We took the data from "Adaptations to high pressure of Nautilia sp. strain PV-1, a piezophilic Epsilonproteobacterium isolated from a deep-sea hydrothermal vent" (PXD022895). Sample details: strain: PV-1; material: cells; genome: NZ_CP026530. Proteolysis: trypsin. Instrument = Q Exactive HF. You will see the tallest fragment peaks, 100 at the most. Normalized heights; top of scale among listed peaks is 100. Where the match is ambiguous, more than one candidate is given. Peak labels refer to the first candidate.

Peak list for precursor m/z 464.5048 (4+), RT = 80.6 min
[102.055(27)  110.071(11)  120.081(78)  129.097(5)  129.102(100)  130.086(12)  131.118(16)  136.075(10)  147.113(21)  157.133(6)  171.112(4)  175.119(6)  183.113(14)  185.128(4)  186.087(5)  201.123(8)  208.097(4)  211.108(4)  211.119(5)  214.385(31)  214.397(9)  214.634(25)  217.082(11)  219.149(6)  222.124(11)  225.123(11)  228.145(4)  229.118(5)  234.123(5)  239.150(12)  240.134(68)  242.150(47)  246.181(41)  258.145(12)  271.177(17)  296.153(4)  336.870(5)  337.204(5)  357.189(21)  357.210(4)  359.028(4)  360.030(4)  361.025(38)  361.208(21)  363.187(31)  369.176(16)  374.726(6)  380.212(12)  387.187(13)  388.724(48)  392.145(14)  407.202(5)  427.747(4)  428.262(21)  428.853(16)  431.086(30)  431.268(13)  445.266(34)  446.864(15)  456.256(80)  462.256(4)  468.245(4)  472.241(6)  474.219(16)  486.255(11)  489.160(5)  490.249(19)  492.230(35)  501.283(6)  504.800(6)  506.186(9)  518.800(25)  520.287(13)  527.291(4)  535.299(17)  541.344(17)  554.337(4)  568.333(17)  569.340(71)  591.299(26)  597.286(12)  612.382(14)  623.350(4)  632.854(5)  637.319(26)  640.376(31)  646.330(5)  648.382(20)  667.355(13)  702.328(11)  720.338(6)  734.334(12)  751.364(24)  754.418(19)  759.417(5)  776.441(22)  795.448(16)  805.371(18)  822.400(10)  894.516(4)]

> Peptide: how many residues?
Length: 16 residues.

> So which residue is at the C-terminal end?
That is serine (S).

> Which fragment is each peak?
y3 +KES 363.187 | y4 +E 492.230 | y5 +V 591.299 | y5 2+ 296.153 | y6 +E 720.338 | b2 +IQ 242.150 | b7 776.441 | b7 2+ 388.724 | b8 2+ +I 445.266 | b9 2+ +F 518.800 | b10 2+ +V 568.333 | b11 2+ +E 632.854 | y2-H2O 217.082 | y4-H2O 474.219 | y6-H2O 702.328 | b2-NH3 225.123 | b7-NH3 759.417 | b7-NH3 2+ 380.212 | VEK internal 357.210 | EKE-H2O internal 369.176 | EKE internal 387.187 | PTAH internal 407.202 | EVEK internal 486.255 | PTAHI internal 520.287 | PTAHIF internal 667.355 | imm E 102.055 | imm H 110.071 | imm F 120.081

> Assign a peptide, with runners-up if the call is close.
IQKPTAHIFVEVEKES
Est. probability: 99%
Probable co-eluting peptide: AREVLANFEDVK (3+), giving y1 147.113 | b2 228.145 | y2 246.181 | b3 357.189 | y3 361.208 | b4 456.256 | y4 490.249 | b5 569.340 | y5 637.319 | b6 640.376 | y6 751.364 | b7 754.418 | y7 822.400